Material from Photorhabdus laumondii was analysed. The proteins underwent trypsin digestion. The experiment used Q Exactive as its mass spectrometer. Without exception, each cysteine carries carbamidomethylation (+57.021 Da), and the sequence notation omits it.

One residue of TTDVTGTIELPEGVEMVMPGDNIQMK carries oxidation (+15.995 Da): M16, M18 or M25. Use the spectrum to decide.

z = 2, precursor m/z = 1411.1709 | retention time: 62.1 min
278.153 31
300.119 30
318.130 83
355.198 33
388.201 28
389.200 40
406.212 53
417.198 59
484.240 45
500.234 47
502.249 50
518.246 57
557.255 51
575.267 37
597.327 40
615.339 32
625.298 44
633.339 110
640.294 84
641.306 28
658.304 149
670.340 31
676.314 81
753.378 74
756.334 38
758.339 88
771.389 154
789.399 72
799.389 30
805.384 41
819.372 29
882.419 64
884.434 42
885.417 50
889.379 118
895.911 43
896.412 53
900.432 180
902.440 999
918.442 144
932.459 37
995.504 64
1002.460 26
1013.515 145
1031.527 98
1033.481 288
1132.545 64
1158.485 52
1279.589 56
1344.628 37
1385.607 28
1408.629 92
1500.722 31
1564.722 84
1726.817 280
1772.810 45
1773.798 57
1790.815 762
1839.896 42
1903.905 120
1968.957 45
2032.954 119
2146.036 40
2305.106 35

A modification at M16 accounts for y9 at 1033.481 and y10 at 1132.545, whereas one at M18 does not. What is seen for y5 at 633.339, y8 at 902.440 and y9 at 1033.481 fits M16 and does not fit M25. The modification lies on M16, hence TTDVTGTIELPEGVEM[Oxidation]VMPGDNIQMK.

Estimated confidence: 0.99
Assignments: 902.44 (y8), 1790.82 (y16), 1033.48 (y9), 1726.82 (y16-CH4SO), 900.43 (b9-H2O), 771.39 (b8-H2O), 658.30 (b7-H2O), 1013.52 (b10-H2O), 918.44 (b9), 1903.91 (y17), 2032.95 (y18), 633.34 (y5), 1031.53 (b10), 1408.63 (y12), 1564.72 (y14), 318.13 (b3), 676.31 (b7), 789.40 (b8), 1132.55 (y10), 417.20 (b4), 1773.80 (y16-NH3), 518.25 (b5), 1279.59 (y11), 406.21 (y3), 896.41 (y16(2+) 13C), 557.26 (b6-H2O), 885.42 (y8-NH3), 500.23 (b5-H2O), 1968.96 (y18-CH4SO), 1772.81 (y16-H2O), 625.30 (int(PGDNIQ)), 895.91 (y16(2+)), 1839.90 (y17-CH4SO), 884.43 (y8-H2O), 805.38 (y7), 2146.04 (y19), 389.20 (a4), 575.27 (b6), 1344.63 (y12-CH4SO), 278.15 (y2), 1500.72 (y14-CH4SO), 300.12 (b3-H2O), 388.20 (y3-H2O)